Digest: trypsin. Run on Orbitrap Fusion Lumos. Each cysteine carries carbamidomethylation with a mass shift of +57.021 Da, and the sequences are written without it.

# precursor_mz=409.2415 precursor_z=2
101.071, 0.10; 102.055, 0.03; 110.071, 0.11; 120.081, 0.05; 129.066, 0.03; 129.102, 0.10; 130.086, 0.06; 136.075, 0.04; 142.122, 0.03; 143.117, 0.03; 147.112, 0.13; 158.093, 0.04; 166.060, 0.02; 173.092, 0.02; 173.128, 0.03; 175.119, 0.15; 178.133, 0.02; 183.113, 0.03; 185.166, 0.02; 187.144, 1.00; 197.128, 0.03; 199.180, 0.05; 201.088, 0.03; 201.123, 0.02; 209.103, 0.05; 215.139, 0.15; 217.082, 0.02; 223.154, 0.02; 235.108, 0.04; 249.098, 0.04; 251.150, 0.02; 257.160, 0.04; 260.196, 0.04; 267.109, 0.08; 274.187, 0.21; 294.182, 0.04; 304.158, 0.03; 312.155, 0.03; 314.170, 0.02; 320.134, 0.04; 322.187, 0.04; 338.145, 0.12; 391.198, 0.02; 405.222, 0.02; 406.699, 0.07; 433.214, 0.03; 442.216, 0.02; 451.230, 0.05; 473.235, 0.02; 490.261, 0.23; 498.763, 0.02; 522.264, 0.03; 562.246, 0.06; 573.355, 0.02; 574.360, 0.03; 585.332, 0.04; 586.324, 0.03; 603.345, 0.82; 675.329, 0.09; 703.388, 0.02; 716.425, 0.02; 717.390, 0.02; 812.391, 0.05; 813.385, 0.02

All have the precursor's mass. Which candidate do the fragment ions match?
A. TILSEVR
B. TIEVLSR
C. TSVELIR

Choose A, TILSEVR.

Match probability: 0.99
Peak assignments:
y_1	175.119
y_2	274.187
y_4	490.261
y_5	603.345
y_6	716.425
b_2	215.139
y_1-NH3	158.093
y_2-NH3	257.160
y_4-NH3	473.235
y_5-H2O	585.332
y_5-NH3	586.324
b_2-H2O	197.128
a_2	187.144
int LS-CO	173.128
int LS-H2O	183.113
int LS	201.123
int SE	217.082
Imm-E	102.055